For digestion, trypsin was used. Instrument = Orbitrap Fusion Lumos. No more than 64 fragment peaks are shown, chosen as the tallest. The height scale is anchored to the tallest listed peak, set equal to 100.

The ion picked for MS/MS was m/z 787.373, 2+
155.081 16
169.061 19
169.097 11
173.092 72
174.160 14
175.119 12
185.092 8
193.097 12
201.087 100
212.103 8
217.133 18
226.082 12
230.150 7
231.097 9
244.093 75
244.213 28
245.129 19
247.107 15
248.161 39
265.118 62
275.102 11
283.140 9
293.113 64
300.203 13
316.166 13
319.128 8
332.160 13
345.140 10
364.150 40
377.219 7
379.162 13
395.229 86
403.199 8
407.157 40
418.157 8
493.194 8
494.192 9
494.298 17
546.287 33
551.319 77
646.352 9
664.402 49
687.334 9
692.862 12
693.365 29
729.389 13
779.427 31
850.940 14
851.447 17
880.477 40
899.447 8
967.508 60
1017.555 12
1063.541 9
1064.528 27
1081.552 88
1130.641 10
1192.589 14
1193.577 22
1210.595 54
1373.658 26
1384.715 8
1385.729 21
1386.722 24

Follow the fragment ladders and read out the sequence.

For the precursor at m/z 787.373 in charge state 2+, the neutral mass is 1572.731 Da.

Series: y; read from: C-terminus; start: water plus a proton (19.018):
y2 248.161: +229.143 = a gap consistent with K + T
y3 395.229: +147.068 = F
y4 494.298: +99.069 = V
y5 551.319: +57.021 = G
y6 664.402: +113.083 = L/I
y7 779.427: +115.025 = D
y8 880.477: +101.050 = T
y9 967.508: +87.031 = S
y10 1081.552: +114.044 = N
y11 1210.595: +129.043 = E
y12 1373.658: +163.063 = Y
Last y ion to whole peptide (MH+): 200.08 = a gap consistent with A + E

With a proton (1.007) as the starting point, the b ladder from the N-terminus reads:
b2 201.087: +200.080 = a gap consistent with A + E
b3 364.150: +163.063 = Y
b4 493.194: +129.044 = E

Partial sequence: [gap 200.080]YENSTDLGVF[gap 229.143]. Read L as L or I.

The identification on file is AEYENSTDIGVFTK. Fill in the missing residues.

AE weighs 200.080, for the gap of 200.080.
TK weighs 229.143, for the gap of 229.143.
The peptide's calculated mass is 1572.731 Da.

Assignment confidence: very strong, 99%
Fragment assignments: 201.087 [b2] | 1081.552 [y10] | 395.229 [y3] | 551.319 [y5] | 244.093 [int EN] | 173.092 [a2] | 293.113 [int EY] | 265.118 [int EY-CO] | 967.508 [y9] | 1210.595 [y11] | 664.402 [y6] | 407.157 [int YEN] | 880.477 [y8] | 364.150 [b3] | 248.161 [y2] | 779.427 [y7] | 1064.528 [y10-NH3] | 1373.658 [y12] | 1193.577 [y11-NH3] | 494.298 [y4] | 1192.589 [y11-H2O] | 226.082 [int EN-H2O] | 275.102 [int EY-H2O] | 1063.541 [y10-H2O] | 687.334 [y12++] | 493.194 [b4] | 418.157 [int NSTD] | 230.150 [y2-H2O] | 377.219 [y3-H2O]